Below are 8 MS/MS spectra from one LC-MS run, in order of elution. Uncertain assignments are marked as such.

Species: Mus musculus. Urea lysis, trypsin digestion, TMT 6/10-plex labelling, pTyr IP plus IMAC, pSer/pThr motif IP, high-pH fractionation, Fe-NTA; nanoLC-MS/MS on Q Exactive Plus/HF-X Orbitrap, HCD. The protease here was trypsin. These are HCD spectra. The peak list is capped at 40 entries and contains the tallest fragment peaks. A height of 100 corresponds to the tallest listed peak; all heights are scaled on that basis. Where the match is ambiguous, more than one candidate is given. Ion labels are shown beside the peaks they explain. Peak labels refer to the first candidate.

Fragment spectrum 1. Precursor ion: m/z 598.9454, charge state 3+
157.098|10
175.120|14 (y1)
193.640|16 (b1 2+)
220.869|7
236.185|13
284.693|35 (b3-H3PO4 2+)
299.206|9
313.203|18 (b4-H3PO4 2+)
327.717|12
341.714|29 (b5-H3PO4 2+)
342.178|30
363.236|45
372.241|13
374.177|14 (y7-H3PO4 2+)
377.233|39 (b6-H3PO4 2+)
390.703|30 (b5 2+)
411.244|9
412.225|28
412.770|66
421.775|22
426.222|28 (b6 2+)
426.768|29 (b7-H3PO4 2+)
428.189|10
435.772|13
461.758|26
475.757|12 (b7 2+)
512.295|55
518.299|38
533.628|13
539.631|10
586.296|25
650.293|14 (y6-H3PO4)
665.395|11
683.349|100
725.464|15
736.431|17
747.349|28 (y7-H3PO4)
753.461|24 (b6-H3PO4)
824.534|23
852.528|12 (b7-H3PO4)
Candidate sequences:
1. (tmt)-RLS(ph)GGAVPSAS(ph)M(ox)TR (0.40)
2. (tmt)-RLS(ph)GGAVPSASM(ox)T(ph)R (0.30)
3. (tmt)-RLS(ph)GGAVPS(ph)ASM(ox)TR (0.25)

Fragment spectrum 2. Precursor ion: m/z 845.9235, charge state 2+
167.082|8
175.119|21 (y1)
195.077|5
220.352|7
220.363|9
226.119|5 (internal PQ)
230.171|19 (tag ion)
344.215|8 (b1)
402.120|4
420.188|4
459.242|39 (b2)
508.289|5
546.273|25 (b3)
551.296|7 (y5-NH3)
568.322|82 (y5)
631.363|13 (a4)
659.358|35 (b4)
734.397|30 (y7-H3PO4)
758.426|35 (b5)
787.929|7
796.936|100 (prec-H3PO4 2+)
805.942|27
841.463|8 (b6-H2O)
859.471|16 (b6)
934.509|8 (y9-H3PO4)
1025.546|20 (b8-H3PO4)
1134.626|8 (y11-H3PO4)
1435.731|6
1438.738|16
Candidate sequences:
1. (tmt)-NDSIVTPS(ph)PPQAR (0.99)
Modified residues: a TMT 6/10/11-plex tag on the N-terminus and phosphorylation on S8; Calculated mass: 1689.8290 Da; Explained intensity: 83%; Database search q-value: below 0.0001; Stretches of unproven order: P7-S8, P9-A12

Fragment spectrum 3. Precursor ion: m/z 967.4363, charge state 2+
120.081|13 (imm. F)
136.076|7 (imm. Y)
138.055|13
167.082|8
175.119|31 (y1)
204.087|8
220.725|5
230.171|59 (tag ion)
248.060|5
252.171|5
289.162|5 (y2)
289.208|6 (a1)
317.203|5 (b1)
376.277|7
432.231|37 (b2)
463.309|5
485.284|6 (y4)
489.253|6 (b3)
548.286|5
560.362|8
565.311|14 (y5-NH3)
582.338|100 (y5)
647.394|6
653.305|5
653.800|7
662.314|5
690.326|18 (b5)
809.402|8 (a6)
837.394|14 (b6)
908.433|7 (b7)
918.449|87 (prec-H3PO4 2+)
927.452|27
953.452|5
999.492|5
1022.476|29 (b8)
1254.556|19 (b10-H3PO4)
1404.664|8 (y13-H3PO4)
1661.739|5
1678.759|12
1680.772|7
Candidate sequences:
1. (tmt)-SDGSNFANYS(ph)PPVNR (0.99)
Modified residues: a TMT 6/10/11-plex tag on the N-terminus and phosphorylation on S10; Calculated mass: 1932.8570 Da; Explained intensity: 76%; Stretches of unproven order: S4-N5, Y9-S10, P12-V13

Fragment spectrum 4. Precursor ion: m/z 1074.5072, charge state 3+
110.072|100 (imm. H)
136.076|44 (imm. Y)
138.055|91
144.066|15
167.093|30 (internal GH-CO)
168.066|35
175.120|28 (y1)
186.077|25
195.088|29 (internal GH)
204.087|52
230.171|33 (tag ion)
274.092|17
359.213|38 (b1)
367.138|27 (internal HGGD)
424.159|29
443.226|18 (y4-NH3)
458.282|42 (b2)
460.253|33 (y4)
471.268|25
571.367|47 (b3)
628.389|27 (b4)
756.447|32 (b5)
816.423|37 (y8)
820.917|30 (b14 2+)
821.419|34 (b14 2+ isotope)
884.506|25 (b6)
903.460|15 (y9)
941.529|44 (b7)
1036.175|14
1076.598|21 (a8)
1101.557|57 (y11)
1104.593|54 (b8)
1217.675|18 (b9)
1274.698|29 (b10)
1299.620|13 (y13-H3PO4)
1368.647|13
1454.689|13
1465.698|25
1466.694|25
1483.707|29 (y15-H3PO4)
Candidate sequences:
1. (tmt)-EVLGQQGYIGHGGDPSS(ph)EPTSPASTPSTR (0.75)
2. (tmt)-EVLGQQGYIGHGGDPS(ph)SEPTSPASTPSTR (0.20)

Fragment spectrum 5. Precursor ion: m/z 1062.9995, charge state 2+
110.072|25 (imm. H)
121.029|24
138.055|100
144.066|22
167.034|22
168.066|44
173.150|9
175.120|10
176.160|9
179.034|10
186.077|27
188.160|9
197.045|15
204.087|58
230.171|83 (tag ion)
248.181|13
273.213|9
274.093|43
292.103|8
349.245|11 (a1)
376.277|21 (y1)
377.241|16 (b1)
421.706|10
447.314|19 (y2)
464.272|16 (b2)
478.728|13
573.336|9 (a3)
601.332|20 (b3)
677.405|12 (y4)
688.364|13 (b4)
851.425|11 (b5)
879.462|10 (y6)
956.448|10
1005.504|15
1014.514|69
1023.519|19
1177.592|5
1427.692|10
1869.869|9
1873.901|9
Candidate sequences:
1. (tmt)-FSHSYLS(ph)DSDTEAK(tmt) (0.90)
2. (tmt)-FSHSY(ph)LSDSDTEAK(tmt) (0.05)
Modified residues: a TMT 6/10/11-plex tag on the N-terminus, phosphorylation on S7 and a TMT 6/10/11-plex tag on K14; Calculated mass: 2123.9818 Da; Explained intensity: 31%; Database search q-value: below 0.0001; Stretches of unproven order: L6-D8, S9-D10, T11-E12

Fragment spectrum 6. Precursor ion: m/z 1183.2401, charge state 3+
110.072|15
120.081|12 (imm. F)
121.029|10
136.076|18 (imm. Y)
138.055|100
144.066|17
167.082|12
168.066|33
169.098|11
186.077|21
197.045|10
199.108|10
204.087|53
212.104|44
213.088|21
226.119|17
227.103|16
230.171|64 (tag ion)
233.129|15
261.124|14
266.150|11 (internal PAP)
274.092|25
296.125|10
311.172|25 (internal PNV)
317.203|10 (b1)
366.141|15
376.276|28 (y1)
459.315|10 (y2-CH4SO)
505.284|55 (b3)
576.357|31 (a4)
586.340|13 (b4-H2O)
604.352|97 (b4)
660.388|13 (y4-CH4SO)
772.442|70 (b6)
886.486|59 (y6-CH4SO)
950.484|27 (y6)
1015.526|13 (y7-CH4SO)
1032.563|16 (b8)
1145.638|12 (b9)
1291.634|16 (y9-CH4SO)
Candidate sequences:
1. (tmt)-STSVPAPYISVTPDAS(ph)PNVFEEPESNM(ox)K(tmt) (0.35)
2. (tmt)-STSVPAPYISVT(ph)PDASPNVFEEPESNM(ox)K(tmt) (0.35)
3. (tmt)-STSVPAPYIS(ph)VTPDASPNVFEEPESNM(ox)K(tmt) (0.15)
4. something else (0.15)

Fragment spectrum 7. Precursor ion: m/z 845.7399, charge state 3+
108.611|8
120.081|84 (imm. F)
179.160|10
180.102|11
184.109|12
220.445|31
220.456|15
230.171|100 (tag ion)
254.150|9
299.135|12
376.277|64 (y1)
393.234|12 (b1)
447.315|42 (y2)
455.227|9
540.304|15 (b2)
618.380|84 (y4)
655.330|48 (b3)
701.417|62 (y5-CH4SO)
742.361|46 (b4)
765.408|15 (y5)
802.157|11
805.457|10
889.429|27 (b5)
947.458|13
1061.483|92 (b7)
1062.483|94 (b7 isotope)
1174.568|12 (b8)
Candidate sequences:
1. (tmt)-YFDSFGDLSSAS(ph)AIM(ox)GNAK(tmt) (0.45)
2. (tmt)-YFDSFGDLSS(ph)ASAIM(ox)GNAK(tmt) (0.30)
3. (tmt)-YFDSFGDLS(ph)SASAIM(ox)GNAK(tmt) (0.20)

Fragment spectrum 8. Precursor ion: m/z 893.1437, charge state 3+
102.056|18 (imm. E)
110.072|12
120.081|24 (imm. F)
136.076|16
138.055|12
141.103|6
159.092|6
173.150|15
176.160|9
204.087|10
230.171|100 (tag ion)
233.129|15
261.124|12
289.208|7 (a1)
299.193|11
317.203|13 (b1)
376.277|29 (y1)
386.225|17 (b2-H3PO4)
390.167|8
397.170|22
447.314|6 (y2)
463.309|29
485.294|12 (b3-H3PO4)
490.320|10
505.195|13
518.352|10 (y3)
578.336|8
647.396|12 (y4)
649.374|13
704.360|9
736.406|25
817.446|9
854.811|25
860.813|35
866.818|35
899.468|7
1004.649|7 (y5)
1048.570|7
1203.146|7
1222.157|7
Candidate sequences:
1. (tmt)-SS(ph)VTFEDEVEQIK(tmt)EAAK(tmt) (0.60)
2. (tmt)-S(ph)SVTFEDEVEQIK(tmt)EAAK(tmt) (0.35)
3. (tmt)-SSVT(ph)FEDEVEQIK(tmt)EAAK(tmt) (0.05)